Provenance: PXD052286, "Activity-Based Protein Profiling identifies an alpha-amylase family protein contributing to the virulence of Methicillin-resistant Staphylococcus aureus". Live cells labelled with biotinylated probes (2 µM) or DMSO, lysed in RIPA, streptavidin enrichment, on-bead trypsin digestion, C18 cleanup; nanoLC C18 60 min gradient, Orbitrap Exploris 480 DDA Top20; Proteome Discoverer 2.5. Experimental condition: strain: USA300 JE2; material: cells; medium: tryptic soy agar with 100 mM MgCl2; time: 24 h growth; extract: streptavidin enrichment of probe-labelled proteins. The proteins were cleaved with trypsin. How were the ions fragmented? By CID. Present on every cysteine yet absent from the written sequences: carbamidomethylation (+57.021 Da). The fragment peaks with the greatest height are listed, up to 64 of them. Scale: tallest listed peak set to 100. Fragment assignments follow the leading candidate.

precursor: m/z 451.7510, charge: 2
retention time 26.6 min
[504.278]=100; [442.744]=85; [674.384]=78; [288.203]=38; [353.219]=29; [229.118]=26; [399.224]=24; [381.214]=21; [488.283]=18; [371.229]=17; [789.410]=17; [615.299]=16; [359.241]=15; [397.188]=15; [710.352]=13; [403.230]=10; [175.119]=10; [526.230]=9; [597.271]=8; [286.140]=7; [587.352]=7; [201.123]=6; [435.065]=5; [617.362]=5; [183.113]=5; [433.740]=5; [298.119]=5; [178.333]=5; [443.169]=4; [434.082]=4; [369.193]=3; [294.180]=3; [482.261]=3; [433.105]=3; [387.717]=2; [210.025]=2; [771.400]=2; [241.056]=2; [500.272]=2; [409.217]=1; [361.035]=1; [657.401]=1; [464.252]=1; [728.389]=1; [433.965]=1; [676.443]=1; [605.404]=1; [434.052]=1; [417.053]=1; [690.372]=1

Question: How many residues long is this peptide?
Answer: It has 8 residues.

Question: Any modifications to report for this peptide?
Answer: The answer is no.

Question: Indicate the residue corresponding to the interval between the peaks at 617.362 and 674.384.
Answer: The step is 57.022; glycine (G) has residue mass 57.021 and matches it.

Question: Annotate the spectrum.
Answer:
* 175.12 = y1
* 288.20 = y2
* 403.23 = y3
* 504.28 = y4
* 617.36 = y5
* 674.38 = y6
* 789.41 = y7
* 229.12 = b2
* 286.14 = b3
* 399.22 = b4
* 500.27 = b5
* 615.30 = b6
* 728.39 = b7
* 771.40 = y7-H2O
* 381.21 = b4-H2O
* 482.26 = b5-H2O
* 201.12 = a2
* 371.23 = a4
* 442.74 = prec-H2O 2+

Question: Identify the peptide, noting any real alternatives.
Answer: IDGITDLR (high, 99%)

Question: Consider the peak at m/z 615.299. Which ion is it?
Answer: m/z 615.299 represents b6, namely the first 6 residues (IDGITD), charge 1+.

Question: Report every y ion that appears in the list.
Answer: y1, y2, y3, y4, y5, y6 and y7.